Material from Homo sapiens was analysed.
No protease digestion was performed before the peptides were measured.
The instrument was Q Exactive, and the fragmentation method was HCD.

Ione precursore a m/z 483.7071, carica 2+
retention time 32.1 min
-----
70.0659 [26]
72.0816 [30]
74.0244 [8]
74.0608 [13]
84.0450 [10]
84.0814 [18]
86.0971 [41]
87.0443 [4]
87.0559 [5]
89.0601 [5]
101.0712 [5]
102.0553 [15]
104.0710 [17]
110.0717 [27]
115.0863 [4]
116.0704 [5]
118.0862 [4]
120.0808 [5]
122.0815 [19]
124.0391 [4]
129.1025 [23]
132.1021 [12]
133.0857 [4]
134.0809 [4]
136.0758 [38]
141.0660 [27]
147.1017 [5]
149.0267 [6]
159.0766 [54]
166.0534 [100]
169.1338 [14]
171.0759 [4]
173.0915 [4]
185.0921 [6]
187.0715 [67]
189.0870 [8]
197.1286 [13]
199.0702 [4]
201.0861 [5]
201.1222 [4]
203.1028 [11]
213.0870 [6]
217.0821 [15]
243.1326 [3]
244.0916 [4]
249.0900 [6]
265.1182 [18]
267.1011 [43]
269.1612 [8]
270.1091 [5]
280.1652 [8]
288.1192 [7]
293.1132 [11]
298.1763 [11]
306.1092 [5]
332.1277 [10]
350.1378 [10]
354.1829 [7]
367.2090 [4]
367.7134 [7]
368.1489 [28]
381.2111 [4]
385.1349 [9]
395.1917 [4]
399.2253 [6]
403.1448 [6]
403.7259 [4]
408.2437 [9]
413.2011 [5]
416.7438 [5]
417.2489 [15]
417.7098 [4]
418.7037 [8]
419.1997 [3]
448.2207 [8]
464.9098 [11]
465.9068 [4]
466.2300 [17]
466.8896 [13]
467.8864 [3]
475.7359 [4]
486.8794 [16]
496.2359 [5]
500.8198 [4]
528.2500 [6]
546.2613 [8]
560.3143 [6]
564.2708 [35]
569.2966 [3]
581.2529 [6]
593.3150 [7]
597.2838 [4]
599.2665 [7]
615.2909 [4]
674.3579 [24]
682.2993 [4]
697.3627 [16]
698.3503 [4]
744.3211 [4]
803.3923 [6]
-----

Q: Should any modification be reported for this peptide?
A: Yes, modified as follows: oxidation on M9.

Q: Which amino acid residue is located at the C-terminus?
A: The residue is methionine (M).

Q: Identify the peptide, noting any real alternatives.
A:
1. GETDPVTTM(ox) (99%)

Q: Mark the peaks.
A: 70.0659 [P immonium]; 72.0816 [V immonium]; 74.0608 [T immonium]; 84.0450 [E-H2O immonium]; 102.0553 [E immonium]; 159.0766 [a2+]; 166.0534 [y1+]; 187.0715 [b2+]; 203.1028 [y2-CH4SO+]; 249.0900 [y2-H2O+]; 267.1011 [y2+]; 270.1091 [b3-H2O+]; 280.1652 [int. PVT-H2O]; 288.1192 [b3+]; 298.1763 [int. PVT]; 350.1378 [y3-H2O+]; 368.1489 [y3+]; 385.1349 [b4-H2O+]; 399.2253 [int. PVTT]; 403.1448 [b4+]; 413.2011 [int. TDPV]; 546.2613 [y5-H2O+]; 564.2708 [y5+]; 581.2529 [b6-H2O+]; 599.2665 [b6+]; 682.2993 [b7-H2O+]

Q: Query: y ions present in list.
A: y1, y2, y3 and y5.

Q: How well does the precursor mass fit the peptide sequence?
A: Taking 483.7079 as the calculated m/z, the error equals -1.6 ppm.

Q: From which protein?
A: Hydroxyacylglutathione hydrolase, mitochondrial (HAGH, Q16775), residues 285 to 293.